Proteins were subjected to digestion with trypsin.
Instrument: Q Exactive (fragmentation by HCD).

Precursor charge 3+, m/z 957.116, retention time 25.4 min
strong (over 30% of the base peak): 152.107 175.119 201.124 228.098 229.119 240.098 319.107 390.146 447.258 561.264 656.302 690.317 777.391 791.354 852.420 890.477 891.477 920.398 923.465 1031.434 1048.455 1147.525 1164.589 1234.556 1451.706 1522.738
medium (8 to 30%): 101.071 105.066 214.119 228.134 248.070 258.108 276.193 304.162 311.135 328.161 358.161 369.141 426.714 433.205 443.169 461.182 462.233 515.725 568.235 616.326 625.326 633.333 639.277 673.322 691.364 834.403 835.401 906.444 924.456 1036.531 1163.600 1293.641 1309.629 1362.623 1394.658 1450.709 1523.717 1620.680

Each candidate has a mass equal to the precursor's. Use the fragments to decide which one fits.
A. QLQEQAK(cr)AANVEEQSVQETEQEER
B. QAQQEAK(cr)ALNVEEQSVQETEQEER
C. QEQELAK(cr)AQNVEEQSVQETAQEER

Final answer: B, QAQQEAK(cr)ALNVEEQSVQETEQEER. b and y ion matches: 14 for A, 17 for B and 5 for C.

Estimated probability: 99%
Fragment ions: y8 1048.455, y6 791.354, y10 1234.556, y7 920.398, y9 1147.525, y1 175.119, y8-NH3 1031.434, b8 923.465, y4 561.264, b7 852.420, int. VE 229.119, int. VE-CO 201.124, b6 656.302, int. QE-H2O 240.098, b3-NH3 311.135, a1 101.071, y2 304.162, b7-NH3 835.401, b3 328.161, y3 433.205, int. LN 228.134, int. VEE 358.161, int. QE 258.108, b6-NH3 639.277, b5-NH3 568.235, y11 1362.623, int. NV 214.119, b8++ 462.233, y8-H2O++ 515.725, b7++ 426.714, b11-H2O++ 616.326, b11++ 625.326